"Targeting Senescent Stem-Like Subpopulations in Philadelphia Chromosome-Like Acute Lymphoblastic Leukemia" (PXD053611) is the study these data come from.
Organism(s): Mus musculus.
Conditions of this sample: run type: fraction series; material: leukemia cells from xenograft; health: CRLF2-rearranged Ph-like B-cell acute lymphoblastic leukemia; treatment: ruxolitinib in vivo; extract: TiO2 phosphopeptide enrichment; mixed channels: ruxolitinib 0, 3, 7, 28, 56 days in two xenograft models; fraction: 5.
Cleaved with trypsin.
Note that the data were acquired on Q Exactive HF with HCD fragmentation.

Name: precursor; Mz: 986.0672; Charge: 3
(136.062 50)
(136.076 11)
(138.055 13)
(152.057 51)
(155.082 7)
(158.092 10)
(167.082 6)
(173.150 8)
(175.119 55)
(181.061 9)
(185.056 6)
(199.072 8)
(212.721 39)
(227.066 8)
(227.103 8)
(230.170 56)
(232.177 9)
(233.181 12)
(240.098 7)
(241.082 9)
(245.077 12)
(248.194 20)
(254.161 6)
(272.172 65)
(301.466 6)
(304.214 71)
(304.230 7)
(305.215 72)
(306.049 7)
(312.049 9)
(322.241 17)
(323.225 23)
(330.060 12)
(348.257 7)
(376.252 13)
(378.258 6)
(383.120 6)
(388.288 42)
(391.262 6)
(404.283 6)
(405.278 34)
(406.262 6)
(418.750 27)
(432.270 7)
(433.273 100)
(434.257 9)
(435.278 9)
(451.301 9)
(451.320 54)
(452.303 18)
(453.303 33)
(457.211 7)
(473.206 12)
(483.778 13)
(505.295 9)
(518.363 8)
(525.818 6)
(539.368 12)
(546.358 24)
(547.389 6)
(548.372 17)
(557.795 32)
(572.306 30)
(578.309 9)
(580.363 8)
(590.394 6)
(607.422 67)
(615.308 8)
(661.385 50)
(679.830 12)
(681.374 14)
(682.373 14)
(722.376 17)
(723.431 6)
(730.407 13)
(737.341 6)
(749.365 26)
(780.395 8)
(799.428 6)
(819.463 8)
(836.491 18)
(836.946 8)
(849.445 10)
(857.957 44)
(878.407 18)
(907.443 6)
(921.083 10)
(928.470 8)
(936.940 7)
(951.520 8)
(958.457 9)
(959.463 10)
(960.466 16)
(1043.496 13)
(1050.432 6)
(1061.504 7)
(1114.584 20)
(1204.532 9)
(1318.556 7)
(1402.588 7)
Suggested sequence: [+304.2071]-QIDS[+79.9663]S[+79.9663]EDEDDEDYDNDK[+304.2071]R (confidence 99%)
Explained intensity: 37%
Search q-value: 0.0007
Protein match: Chromodomain-helicase-DNA-binding protein 1 (Chd1, P40201)
Marked peaks:
m/z 136.076: imm Y
m/z 158.092: y1-NH3
m/z 175.119: y1
m/z 304.214: y2^2
m/z 305.215: whole tag
m/z 405.278: a1
m/z 418.750: y4^2
m/z 433.273: b1
m/z 518.363: a2
m/z 546.358: b2
m/z 557.795: y6^2
m/z 590.394: y2-NH3
m/z 607.422: y2
m/z 615.308: y7^2
m/z 661.385: b3
m/z 679.830: y8^2
m/z 730.407: b4-H3PO4
m/z 737.341: y9^2
m/z 819.463: y4-NH3
m/z 836.491: y4
m/z 951.520: y5
m/z 1114.584: y6